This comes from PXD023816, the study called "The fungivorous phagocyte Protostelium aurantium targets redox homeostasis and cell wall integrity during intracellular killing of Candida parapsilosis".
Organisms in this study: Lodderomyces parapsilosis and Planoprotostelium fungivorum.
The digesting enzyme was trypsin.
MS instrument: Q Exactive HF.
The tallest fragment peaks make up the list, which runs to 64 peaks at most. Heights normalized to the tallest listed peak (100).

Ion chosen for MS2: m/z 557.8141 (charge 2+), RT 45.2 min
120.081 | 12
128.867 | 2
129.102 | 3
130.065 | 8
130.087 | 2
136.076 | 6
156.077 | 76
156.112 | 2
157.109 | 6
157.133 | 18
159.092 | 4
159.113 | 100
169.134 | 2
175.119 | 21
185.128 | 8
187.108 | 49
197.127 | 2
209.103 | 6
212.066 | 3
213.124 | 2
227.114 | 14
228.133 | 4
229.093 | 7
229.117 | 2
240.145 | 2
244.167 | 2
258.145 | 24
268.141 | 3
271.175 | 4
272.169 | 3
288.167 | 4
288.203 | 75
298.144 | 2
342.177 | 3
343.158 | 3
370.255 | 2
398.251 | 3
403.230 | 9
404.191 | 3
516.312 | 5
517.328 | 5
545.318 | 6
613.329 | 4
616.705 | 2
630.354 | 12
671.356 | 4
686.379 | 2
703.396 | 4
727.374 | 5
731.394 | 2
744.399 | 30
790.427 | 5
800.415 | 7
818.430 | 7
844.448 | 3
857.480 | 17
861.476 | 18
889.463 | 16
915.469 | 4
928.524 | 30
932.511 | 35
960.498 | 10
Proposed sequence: SVALNNIDLR, firm
PTMs: none
Elemental formula: C47H83N15O16
Calculated mass: 1113.6142 Da
Error: -0.5 ppm
Bonds covered: 8 of 9
From protein: Glucose/sorbosone dehydrogenase domain-containing protein (PROFUN_12337, A0A2P6N9E8)
Observed mass: 1113.614 Da
Order not shown by the fragments: S1-V2
What each peak is:
120.081 | 12 (unassigned)
128.867 | 2 (unassigned)
129.102 | 3 (unassigned)
130.065 | 8 (unassigned)
130.087 | 2 (unassigned)
136.076 | 6 (unassigned)
156.077 | 76 (unassigned)
156.112 | 2 (unassigned)
157.109 | 6 (y1-H2O)
157.133 | 18 (internal-AL-CO)
159.092 | 4 (unassigned)
159.113 | 100 (a2)
169.134 | 2 (unassigned)
175.119 | 21 (y1)
185.128 | 8 (internal-AL)
187.108 | 49 (b2)
197.127 | 2 (unassigned)
209.103 | 6 (unassigned)
212.066 | 3 (unassigned)
213.124 | 2 (unassigned)
227.114 | 14 (unassigned)
228.133 | 4 (internal-LN)
229.093 | 7 (internal-NN)
229.117 | 2 (internal-ID)
240.145 | 2 (unassigned)
244.167 | 2 (unassigned)
258.145 | 24 (b3)
268.141 | 3 (unassigned)
271.175 | 4 (y2-NH3)
272.169 | 3 (unassigned)
288.167 | 4 (unassigned)
288.203 | 75 (y2)
298.144 | 2 (unassigned)
342.177 | 3 (internal-LNN)
343.158 | 3 (unassigned)
370.255 | 2 (unassigned)
398.251 | 3 (unassigned)
403.230 | 9 (y3)
404.191 | 3 (unassigned)
516.312 | 5 (y4)
517.328 | 5 (unassigned)
545.318 | 6 (unassigned)
613.329 | 4 (y5-NH3)
616.705 | 2 (unassigned)
630.354 | 12 (y5)
671.356 | 4 (unassigned)
686.379 | 2 (unassigned)
703.396 | 4 (unassigned)
727.374 | 5 (y6-NH3)
731.394 | 2 (unassigned)
744.399 | 30 (y6)
790.427 | 5 (unassigned)
800.415 | 7 (unassigned)
818.430 | 7 (unassigned)
844.448 | 3 (unassigned)
857.480 | 17 (y7)
861.476 | 18 (unassigned)
889.463 | 16 (unassigned)
915.469 | 4 (unassigned)
928.524 | 30 (y8)
932.511 | 35 (unassigned)
960.498 | 10 (unassigned)